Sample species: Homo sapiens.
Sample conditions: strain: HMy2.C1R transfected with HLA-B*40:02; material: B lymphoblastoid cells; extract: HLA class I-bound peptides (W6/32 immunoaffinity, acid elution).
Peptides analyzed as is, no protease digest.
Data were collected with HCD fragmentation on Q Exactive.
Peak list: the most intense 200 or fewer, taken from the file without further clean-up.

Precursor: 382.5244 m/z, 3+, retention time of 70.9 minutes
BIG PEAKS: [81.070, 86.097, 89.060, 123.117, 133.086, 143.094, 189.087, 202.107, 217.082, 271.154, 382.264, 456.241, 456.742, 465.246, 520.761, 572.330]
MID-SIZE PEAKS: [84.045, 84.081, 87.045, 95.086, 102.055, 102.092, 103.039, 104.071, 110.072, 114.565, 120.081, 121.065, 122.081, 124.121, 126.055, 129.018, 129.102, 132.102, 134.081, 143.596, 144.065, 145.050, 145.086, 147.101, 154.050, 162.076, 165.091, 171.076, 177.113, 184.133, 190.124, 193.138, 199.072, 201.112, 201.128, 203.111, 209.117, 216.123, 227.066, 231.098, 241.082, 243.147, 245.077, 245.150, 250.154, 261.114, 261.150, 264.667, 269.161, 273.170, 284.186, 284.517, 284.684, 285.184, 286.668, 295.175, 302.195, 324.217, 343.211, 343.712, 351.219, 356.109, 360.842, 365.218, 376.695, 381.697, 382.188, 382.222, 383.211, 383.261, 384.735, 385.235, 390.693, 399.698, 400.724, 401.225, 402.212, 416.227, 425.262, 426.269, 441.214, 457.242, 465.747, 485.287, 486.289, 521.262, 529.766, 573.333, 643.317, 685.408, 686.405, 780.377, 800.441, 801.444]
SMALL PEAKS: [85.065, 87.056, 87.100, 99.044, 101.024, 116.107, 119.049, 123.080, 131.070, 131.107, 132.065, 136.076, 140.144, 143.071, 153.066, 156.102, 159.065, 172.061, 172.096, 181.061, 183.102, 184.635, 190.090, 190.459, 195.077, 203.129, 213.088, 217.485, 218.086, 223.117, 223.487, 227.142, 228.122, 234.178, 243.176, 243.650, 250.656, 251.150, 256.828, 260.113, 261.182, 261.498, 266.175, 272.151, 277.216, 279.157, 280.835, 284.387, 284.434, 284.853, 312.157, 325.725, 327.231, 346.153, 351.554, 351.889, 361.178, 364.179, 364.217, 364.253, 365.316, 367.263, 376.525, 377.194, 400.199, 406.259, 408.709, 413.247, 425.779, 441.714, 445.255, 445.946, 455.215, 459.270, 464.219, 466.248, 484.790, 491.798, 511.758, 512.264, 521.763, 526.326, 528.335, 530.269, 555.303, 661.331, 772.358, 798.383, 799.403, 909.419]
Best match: SEEDIFRHL
Probability: 99%
Chemical formula: C50H76N14O17; Monoisotopic mass: 1144.5513 Da; Precursor mass error: +0.1 ppm; Explained intensity: 33%; Protein match: DNA-directed DNA/RNA polymerase mu (POLM, Q9NP87); Protein's organism: Homo sapiens; Neutral mass: 1144.551 Da; Order not shown by the fragments: none
Interpreted peaks:
86.097,Imm-L/I
189.087,a2
572.330,y4
456.241,y7-18^2
217.082,b2
465.246,y7^2
520.761,y8-18^2
456.742,y7-18^2 iso1
110.072,Imm-H
132.102,y1
343.211,y5^2
685.408,y5
120.081,Imm-F
425.262,y3
102.055,Imm-E
800.441,y6
400.724,y6^2
573.333,y4 iso1
84.045,Imm-E-18
465.747,y7^2 iso1
521.262,y8-18^2 iso1
529.766,y8^2
269.161,y2
686.405,y5 iso1
199.072,b2-18
401.225,y6^2 iso1
343.712,y5^2 iso1
286.668,y4^2
801.444,y6 iso1
457.242,y7-18^2 iso2
555.303,y4-17
190.090,a2 iso1
521.763,y8-18^2 iso2
87.100,Imm-L/I iso1
530.269,y8^2 iso1
466.248,y7^2 iso2
251.150,y2-18
218.086,b2 iso1